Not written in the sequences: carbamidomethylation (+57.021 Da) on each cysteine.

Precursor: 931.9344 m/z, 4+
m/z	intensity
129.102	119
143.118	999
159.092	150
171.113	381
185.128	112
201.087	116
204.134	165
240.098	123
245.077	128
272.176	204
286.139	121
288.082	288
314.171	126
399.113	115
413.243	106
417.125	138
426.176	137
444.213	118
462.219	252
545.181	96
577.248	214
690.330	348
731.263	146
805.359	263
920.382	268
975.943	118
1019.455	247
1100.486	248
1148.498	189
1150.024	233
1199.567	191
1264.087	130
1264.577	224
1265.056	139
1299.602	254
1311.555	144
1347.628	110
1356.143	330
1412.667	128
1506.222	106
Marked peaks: 129.102 (y1-H2O), 143.118 (a2), 159.092 (immonium W), 171.113 (b2), 185.128 (LA internal), 201.087 (AE internal), 204.134 (y2), 245.077 (DE internal), 286.139 (b3), 288.082 (DGD internal), 314.171 (LAE internal), 413.243 (LAEV internal), 417.125 (DGDE internal), 444.213 (y4-H2O), 462.219 (y4), 577.248 (y5), 690.330 (y6), 805.359 (y7), 920.382 (y8), 1019.455 (y9), 1100.486 (y19++), 1148.498 (y10), 1150.024 (y20++), 1199.567 (y21++), 1264.087 (y22++), 1299.602 (y23++), 1311.555 (y11), 1347.628 (y24-NH3++), 1356.143 (y24++), 1412.667 (y25++)
Sequence: AVDGDEQWILAEVVSYSHATNKYEVDDIDEEGK, confident
Modified residues: none; Formula: C162H242N40O61; Monoisotopic mass: 3723.7064 Da; Precursor mass error: +0.6 ppm; Bonds covered: 18 of 32; Protein match: SAGA-associated factor 29 (SGF29, Q96ES7); Residues: 168-200; Protein's organism: Homo sapiens; Precursor neutral mass: 3723.708 Da; Order taken from the database: A1-V2, G4-W8, S15-K22, G32-K33

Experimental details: Sample origin: Homo sapiens. The digest was prepared with trypsin. Precursors were fragmented using HCD.